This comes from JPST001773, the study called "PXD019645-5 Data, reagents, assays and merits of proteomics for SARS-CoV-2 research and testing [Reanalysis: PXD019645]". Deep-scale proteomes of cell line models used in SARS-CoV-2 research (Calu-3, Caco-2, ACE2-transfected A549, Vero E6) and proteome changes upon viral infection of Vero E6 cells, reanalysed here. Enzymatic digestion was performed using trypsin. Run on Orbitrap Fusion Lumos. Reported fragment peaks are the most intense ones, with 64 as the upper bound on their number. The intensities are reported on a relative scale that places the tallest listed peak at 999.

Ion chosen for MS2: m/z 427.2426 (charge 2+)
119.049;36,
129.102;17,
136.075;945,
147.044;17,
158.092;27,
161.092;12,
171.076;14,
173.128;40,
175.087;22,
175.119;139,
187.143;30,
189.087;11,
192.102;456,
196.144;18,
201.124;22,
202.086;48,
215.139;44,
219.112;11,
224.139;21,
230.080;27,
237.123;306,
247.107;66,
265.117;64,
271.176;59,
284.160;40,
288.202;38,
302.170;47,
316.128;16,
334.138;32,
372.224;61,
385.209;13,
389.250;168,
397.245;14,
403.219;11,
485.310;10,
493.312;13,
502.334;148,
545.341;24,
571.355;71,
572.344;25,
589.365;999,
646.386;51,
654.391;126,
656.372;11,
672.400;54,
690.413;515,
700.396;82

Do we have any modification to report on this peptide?
No, there is none to report.

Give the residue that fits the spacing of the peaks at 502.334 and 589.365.
Taking the difference yields 87.031, in agreement with serine (S), residue mass 87.032.

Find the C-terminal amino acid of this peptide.
Arginine (R)

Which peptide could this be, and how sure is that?
YTSTLIR
Estimated confidence: fairly confident, 90%
Runners-up: YTSLTIR (doubtful, 5%)

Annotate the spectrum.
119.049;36 n/a,
129.102;17 n/a,
136.075;945 imm(Y),
147.044;17 n/a,
158.092;27 y1-NH3,
161.092;12 TS-CO internal,
171.076;14 TS-H2O internal,
173.128;40 n/a,
175.087;22 n/a,
175.119;139 y1,
187.143;30 TL-CO internal,
189.087;11 TS internal,
192.102;456 n/a,
196.144;18 n/a,
201.124;22 n/a,
202.086;48 n/a,
215.139;44 TL internal,
219.112;11 n/a,
224.139;21 n/a,
230.080;27 n/a,
237.123;306 a2,
247.107;66 b2-H2O,
265.117;64 b2,
271.176;59 y2-NH3,
284.160;40 STL-H2O internal,
288.202;38 y2,
302.170;47 STL internal,
316.128;16 n/a,
334.138;32 b3-H2O,
372.224;61 n/a,
385.209;13 n/a,
389.250;168 n/a,
397.245;14 n/a,
403.219;11 TSTL internal,
485.310;10 y4-NH3,
493.312;13 n/a,
502.334;148 y4,
545.341;24 n/a,
571.355;71 y5-H2O,
572.344;25 y5-NH3,
589.365;999 y5,
646.386;51 n/a,
654.391;126 n/a,
656.372;11 n/a,
672.400;54 y6-H2O,
690.413;515 y6,
700.396;82 n/a